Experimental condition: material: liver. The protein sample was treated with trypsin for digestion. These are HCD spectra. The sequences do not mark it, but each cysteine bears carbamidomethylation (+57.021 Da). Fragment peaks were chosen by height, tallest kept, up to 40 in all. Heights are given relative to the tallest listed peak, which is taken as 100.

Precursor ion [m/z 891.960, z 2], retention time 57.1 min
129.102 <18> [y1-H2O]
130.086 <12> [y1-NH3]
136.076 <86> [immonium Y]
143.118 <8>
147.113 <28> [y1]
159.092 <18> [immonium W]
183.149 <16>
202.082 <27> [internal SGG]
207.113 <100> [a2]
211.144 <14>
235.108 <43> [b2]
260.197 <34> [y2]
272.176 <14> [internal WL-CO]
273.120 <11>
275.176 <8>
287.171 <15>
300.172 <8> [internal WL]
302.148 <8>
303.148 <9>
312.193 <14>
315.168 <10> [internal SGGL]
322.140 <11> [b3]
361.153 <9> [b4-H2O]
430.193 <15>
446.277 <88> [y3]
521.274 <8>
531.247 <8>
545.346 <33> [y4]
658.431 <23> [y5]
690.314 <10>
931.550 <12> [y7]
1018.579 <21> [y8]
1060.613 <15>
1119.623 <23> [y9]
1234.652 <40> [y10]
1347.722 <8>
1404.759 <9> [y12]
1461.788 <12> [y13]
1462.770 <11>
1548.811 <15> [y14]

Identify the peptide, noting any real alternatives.
AYSGGLDTSCILVWLK - very high, 99%

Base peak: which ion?
That peak, m/z 207.113, is a2: the first 2 residues (AY), charge 1+, minus CO.